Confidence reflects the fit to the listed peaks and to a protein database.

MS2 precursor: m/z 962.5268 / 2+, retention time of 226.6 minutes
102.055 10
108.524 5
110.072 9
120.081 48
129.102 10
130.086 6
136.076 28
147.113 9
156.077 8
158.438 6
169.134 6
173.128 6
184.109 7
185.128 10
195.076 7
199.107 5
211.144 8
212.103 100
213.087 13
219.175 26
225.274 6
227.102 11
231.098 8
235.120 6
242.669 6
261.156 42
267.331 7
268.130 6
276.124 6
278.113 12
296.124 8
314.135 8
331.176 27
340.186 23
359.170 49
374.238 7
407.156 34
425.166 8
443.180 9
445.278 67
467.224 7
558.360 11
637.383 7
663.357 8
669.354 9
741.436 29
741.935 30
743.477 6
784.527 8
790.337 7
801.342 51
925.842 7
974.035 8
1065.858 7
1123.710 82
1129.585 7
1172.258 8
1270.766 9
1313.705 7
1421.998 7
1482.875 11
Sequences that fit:
1. [Gln->pyro-Glu]-QTTEPNFPEILLIAINK 0.99
Formula: C89H142N20O27
Theoretical neutral mass: 1923.0353 Da
Backbone bonds with an ion: 11 of 16
From protein: Unconventional myosin-VIIa (MYO7A, Q13402)
Location: 2119-2135
Protein's organism: Homo sapiens
Observed mass: 1923.039 Da
Order taken from the database: Q1-T2, P5-N6, P8-I10
Fragment annotation: imm E (102.06), imm F (120.08), y1-H2O (129.10), y1-NH3 (130.09), y1 (147.11), int(PN-CO) (184.11), int(IA) (185.13), b2-H2O (195.08), int(EP-CO) (199.11), int(PN) (212.10), b2 (213.09), int(EP) (227.10), int(TE) (231.10), y2 (261.16), b3-H2O (296.12), b3 (314.14), int(PEI) (340.19), int(PNF) (359.17), y3 (374.24), b4-H2O (425.17), b4 (443.18), y4 (445.28), y5 (558.36), y13^2 (741.44), y13^2+i (741.94), y7 (784.53), b7 (801.34), y10 (1123.71), y11 (1270.77)

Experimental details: The sample was taken from Homo sapiens. Recorded for this sample: material: formalin-fixed paraffin-embedded tumor tissue; clinical group: diffuse large B-cell lymphoma; mixed: patient tumor and super-SILAC cell line standard; extract: tryptic peptides, strong anion exchange fractionation. enzyme=trypsin. How were the ions fragmented? By HCD.